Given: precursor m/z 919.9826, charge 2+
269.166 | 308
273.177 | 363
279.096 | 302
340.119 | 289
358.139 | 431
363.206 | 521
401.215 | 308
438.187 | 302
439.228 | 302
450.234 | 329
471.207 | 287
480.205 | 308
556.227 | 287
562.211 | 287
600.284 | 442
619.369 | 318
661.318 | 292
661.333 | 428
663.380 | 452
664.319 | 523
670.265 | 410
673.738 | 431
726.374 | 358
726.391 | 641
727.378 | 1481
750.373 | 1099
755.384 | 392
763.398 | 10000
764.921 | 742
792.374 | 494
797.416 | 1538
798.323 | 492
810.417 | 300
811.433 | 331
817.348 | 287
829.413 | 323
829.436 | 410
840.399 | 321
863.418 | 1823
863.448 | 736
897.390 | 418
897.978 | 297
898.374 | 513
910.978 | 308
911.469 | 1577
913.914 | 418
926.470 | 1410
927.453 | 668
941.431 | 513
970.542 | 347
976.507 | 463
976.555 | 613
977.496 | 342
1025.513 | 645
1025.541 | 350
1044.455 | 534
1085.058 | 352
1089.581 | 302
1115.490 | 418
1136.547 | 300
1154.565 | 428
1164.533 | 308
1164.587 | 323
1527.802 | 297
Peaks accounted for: 663.380 = int PPQNLI | 664.319 = y(7) | 750.373 = b(7) | 763.398 = y(15)²⁺ | 792.374 = y(8) | 863.418 = y(9) | 863.448 = b(8) | 910.978 = prec-H2O²⁺ | 911.469 = prec-NH3²⁺ | 976.507 = y(10) | 976.555 = b(9) | 1089.581 = y(11)
Best hit: LAEPPQNLIAQSQSGTGK, probability 90%
PTMs: none
Formula: C78H131N23O28
Theoretical neutral mass: 1837.9534 Da
Share of listed intensity explained: 44%
Bond coverage: 6 of 17
Neutral mass: 1837.951 Da
Cleavage: one end was not made by the enzyme

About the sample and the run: The sample analysed here came from Homo sapiens. The sample: material: esophagogastric junction tissue. Digested with trypsin. Spectra from autoflex.